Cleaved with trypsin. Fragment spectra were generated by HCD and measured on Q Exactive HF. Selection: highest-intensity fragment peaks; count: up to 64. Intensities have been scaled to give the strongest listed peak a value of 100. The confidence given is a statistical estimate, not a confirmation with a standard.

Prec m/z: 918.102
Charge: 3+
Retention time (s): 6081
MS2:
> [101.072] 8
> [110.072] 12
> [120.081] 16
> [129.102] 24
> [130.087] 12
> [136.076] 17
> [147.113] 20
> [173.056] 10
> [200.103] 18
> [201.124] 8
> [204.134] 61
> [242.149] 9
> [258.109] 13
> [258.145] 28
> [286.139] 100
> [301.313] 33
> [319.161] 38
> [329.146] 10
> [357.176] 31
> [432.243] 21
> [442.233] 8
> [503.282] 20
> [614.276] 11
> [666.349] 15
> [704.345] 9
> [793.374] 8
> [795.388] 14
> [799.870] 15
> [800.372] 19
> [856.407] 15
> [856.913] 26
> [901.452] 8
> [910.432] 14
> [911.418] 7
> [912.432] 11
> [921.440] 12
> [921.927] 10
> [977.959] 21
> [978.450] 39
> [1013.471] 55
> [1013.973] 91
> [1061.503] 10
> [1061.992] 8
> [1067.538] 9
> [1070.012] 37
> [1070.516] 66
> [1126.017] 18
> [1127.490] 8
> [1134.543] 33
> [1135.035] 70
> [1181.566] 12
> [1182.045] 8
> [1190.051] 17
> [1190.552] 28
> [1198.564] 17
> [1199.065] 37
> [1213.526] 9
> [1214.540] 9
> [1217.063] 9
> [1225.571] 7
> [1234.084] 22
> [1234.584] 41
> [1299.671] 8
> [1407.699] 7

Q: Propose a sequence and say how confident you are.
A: {"DGLAQELANEIRTQSTDDEYALDGK": "99%"}

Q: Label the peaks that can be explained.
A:
101.07: immonium Q
129.10: y1-H2O
130.09: y1-NH3
136.08: immonium Y
147.11: y1
173.06: b2
200.10: int AQ
204.13: y2
242.15: int GLA
258.11: int QE
258.15: a3
286.14: b3
319.16: y3
329.15: int AQE
357.18: b4
432.24: y4
442.23: int LAQE
503.28: y5
614.28: b6
666.35: y6
795.39: y7
799.87: y14 2+
800.37: y14 2+ 13C
856.41: y15 2+
856.91: y15 2+ 13C
912.43: b9
977.96: y17 2+
1013.47: y18 2+
1013.97: y18 2+ 13C
1061.50: y19-NH3 2+
1070.01: y19 2+
1070.52: y19 2+ 13C
1126.02: y20-NH3 2+
1134.54: y20 2+
1135.04: y20 2+ 13C
1190.05: y21-NH3 2+
1190.55: y21-NH3 2+ 13C
1198.56: y21 2+
1199.07: y21 2+ 13C
1213.53: y11
1225.57: y22-NH3 2+
1234.08: y22 2+
1234.58: y22 2+ 13C